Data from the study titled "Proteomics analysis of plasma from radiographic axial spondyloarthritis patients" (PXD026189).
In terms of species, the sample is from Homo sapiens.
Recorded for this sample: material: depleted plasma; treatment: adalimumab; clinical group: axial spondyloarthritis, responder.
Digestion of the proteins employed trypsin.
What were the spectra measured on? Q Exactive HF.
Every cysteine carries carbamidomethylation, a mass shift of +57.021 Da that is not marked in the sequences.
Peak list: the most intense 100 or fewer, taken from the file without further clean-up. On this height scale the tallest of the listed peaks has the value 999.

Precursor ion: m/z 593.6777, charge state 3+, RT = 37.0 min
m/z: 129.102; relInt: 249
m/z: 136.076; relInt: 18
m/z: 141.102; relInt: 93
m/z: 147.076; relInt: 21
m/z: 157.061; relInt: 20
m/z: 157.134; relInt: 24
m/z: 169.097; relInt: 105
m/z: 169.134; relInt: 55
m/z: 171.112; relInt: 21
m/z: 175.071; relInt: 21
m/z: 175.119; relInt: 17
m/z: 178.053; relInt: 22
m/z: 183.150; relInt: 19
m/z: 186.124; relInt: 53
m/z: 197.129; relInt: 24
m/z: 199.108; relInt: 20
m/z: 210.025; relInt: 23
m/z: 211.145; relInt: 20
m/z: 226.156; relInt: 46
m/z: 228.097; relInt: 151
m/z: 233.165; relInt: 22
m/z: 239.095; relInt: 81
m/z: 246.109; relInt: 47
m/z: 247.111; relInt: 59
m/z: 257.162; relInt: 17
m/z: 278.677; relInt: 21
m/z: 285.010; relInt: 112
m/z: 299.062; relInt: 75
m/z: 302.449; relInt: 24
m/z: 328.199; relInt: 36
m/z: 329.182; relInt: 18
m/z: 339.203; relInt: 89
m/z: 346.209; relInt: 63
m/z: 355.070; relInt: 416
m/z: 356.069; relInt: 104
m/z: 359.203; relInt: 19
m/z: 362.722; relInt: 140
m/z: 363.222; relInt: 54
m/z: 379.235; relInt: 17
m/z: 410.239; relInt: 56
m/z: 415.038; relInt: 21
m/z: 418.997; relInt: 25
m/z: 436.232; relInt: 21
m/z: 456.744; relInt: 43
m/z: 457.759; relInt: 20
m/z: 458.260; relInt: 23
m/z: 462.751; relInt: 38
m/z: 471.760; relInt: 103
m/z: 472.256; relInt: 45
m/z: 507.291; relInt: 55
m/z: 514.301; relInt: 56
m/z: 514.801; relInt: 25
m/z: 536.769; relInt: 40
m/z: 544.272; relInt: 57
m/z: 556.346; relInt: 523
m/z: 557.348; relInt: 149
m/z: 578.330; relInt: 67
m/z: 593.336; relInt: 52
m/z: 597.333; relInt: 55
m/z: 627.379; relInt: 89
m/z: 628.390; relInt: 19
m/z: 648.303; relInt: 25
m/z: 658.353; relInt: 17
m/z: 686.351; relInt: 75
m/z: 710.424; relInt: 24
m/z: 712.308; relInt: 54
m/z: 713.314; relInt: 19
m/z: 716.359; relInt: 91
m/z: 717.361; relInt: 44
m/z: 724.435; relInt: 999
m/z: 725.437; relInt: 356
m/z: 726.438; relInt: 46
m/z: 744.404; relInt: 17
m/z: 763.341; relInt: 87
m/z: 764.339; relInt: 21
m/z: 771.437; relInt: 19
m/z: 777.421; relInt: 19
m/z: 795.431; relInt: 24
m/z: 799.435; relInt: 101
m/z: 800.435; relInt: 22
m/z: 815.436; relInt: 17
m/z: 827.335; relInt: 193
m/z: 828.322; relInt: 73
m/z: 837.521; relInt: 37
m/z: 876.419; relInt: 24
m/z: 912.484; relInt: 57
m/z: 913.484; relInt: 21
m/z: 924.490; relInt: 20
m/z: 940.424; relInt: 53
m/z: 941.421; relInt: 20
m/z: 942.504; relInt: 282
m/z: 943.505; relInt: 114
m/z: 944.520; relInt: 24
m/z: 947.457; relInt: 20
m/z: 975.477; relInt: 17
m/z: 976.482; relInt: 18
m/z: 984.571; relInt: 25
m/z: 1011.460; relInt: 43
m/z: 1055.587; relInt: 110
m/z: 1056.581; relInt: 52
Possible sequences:
1. AGKPKDPTFIPAPIQAK [0.99]
Molecular formula: C83H135N21O22; Calculated mass: 1778.0091 Da; Mass error: +1.2 ppm; Intensity explained: 59%; Bond coverage: 8 of 16; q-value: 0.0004; From protein: Angiotensinogen (AGT, P01019); Position in protein: 50-66; Observed mass: 1778.011 Da; Peptide ends: one end was not made by the enzyme
Fragment ions: [(346.209, "y3"), (556.346, "y5"), (278.677, "y5 2+"), (627.379, "y6"), (724.435, "y7"), (362.722, "y7 2+"), (837.521, "y8"), (984.571, "y9"), (257.162, "b3"), (597.333, "b6"), (795.431, "b8"), (942.504, "b9"), (471.760, "b9 2+"), (1055.587, "b10"), (129.102, "y1-H2O"), (328.199, "y3-H2O"), (329.182, "y3-NH3"), (169.097, "b4-NH3 2+"), (777.421, "b8-H2O"), (924.490, "b9-H2O"), (462.751, "b9-H2O 2+"), (171.112, "int(PT-CO)"), (183.150, "int(IP-CO)"), (186.124, "int(GK)"), (199.108, "int(PT)"), (211.145, "int(IP)"), (226.156, "int(KP)"), (339.203, "int(PIQ)"), (379.235, "int(IPAP)"), (410.239, "int(APIQ)"), (507.291, "int(PAPIQ)"), (578.330, "int(PAPIQA)"), (686.351, "int(PKDPTF)"), (363.222, "y7 2+ 13C"), (557.348, "y5 13C"), (725.437, "y7 13C"), (726.438, "y7 13C2"), (943.505, "b9 13C"), (1056.581, "b10 13C")]